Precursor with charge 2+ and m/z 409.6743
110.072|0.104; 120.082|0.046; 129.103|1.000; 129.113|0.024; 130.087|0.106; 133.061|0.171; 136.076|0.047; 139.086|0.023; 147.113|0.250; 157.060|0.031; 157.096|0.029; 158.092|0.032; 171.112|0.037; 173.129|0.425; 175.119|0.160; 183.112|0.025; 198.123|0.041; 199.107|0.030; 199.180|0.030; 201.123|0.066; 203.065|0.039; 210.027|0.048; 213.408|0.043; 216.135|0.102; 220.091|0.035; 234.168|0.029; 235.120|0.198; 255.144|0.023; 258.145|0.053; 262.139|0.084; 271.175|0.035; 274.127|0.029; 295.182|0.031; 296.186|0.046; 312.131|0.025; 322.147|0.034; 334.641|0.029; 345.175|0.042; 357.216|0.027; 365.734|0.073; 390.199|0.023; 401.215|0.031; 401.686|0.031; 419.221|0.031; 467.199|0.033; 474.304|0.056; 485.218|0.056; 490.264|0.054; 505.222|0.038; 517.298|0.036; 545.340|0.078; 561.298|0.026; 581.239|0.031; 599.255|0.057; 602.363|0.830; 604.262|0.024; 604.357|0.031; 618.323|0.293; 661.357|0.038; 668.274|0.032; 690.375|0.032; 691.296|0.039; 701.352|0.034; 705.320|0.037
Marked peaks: y1+ +N = 133.06; y2+ +S = 220.09; b2+ +HP = 235.12; b3+ +S = 322.15; b4+ +Y = 485.22; b5+ +N = 599.26; y2-NH3+ = 203.07; b4-H2O+ = 467.20; b5-H2O+ = 581.24; b6-H2O+ = 668.27; b6-H2O++ = 334.64; H immonium = 110.07; Y immonium = 136.08
Proposed peptide: HPSYNSN
Reliability: strong, 95%
Modified residues: none; Theoretical neutral mass: 817.3355 Da; Precursor error: -1.7 ppm; Bonds covered: 5 of 6; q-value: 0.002; Termini: one end was not made by the enzyme

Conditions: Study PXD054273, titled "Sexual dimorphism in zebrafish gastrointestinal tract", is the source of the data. Biological source: Danio rerio. Sample details: material: gastrointestinal tract. The peptides result from digestion with trypsin. MS/MS on Q Exactive HF, fragmentation by HCD.